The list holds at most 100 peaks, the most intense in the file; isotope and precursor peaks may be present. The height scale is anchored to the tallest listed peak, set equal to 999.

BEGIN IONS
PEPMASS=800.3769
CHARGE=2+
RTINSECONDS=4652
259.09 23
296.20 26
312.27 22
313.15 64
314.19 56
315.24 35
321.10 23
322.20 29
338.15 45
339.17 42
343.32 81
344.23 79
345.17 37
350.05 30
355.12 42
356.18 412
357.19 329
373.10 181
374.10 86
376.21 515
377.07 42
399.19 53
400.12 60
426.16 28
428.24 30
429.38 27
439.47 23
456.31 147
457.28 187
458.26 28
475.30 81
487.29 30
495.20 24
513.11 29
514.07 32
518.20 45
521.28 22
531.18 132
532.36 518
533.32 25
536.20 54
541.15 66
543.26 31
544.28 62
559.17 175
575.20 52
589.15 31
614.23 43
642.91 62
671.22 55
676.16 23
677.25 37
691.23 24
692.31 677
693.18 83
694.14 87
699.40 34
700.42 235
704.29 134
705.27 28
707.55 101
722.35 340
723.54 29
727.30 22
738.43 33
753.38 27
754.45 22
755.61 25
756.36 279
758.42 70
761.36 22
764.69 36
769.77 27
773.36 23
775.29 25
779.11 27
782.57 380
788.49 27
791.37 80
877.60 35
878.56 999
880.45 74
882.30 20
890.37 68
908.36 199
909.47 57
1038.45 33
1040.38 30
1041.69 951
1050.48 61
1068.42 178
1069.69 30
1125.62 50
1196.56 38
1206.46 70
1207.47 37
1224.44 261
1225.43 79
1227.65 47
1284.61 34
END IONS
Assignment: ADEGWYWC[Carbamidomethyl]GVK[TMT6plex]
Confidence in the match: almost certain
Matched intensity: 60%
Bond coverage: 9 of 10
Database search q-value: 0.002
Source protein: Polymeric immunoglobulin receptor (PIGR, P01833)
Location: 537-547
Precursor neutral mass: 1598.739 Da
Ion assignments:
376.21,y1
475.30,y2
532.36,y3
692.31,y4
878.56,y5
1041.69,y6
1227.65,y7
1284.61,y8
707.55,y9++
373.10,b4
559.17,b5
722.35,b6
908.36,b7
1068.42,b8
1224.44,b10
457.28,y2-H2O
355.12,b4-H2O
541.15,b5-H2O
704.29,b6-H2O
890.37,b7-H2O
1206.46,b10-H2O
531.18,a5
1040.38,a8
377.07,y1 isotope
533.32,y3 isotope
693.18,y4 isotope
705.27,b6-H2O isotope
723.54,b6 isotope
909.47,b7 isotope
1207.47,b10-H2O isotope
1225.43,b10 isotope

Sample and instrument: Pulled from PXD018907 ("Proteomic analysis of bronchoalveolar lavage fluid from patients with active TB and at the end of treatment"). The biological material was derived from Homo sapiens. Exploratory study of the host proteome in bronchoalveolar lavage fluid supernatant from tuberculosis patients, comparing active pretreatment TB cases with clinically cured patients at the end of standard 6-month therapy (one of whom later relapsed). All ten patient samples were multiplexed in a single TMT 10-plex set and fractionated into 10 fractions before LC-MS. Conditions of this sample: material: bronchoalveolar lavage fluid supernatant; mixed groups: active TB pretreatment and end of treatment in one TMT set; extract: albumin and IgG depleted, C18 StageTip fractionated peptides; fraction: fraction 2. Protease for the digest: trypsin. The instrument was Orbitrap Fusion Lumos, and the fragmentation method was CID. Fragment masses are of low resolution, good to about 0.5 m/z.